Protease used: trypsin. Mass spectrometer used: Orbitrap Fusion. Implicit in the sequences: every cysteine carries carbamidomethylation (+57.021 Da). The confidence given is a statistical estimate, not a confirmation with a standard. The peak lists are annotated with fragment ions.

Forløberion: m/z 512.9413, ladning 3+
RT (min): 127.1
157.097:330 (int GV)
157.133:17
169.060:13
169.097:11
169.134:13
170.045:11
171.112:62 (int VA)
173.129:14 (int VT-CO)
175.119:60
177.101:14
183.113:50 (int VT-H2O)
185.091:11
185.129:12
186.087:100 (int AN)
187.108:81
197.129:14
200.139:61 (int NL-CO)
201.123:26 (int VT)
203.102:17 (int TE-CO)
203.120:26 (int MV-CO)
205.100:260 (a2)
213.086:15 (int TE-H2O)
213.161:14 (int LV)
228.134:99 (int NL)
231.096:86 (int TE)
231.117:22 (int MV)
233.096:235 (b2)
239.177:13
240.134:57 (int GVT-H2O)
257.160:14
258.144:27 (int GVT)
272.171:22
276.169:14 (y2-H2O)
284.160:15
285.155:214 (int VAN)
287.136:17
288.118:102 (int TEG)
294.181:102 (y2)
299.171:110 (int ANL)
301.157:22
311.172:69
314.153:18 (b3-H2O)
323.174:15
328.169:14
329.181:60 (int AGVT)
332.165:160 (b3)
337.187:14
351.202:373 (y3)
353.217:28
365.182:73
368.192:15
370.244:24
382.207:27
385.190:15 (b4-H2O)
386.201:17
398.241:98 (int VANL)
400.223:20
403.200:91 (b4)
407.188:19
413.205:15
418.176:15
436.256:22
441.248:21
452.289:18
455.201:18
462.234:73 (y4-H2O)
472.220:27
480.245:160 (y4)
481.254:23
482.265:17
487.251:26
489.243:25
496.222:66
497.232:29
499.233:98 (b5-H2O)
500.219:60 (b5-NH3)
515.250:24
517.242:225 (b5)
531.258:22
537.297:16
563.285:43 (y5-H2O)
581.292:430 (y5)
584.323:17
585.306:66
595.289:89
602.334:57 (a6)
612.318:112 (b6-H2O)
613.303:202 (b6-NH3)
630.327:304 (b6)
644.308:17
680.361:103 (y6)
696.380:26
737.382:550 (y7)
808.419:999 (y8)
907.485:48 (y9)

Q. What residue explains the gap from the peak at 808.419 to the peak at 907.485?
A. Gap: 99.066 | Match: valine (V) | Residue mass: 99.068

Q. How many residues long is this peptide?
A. Residues: 15.

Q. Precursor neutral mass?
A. Mass (neutral) 1535.802 Da, computed as (m/z − 1.00728) × 3.

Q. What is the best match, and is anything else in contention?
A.
  TMVANLVAGVTEGFK (very high)

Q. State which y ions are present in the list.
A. y2, y3, y4, y5, y6, y7, y8 and y9.

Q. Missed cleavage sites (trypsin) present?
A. Missed sites: 0.

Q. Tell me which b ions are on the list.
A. b2, b3, b4, b5 and b6.

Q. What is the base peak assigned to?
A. m/z 808.419 is labelled y8, which refers to the last 8 residues (AGVTEGFK), charge 1+.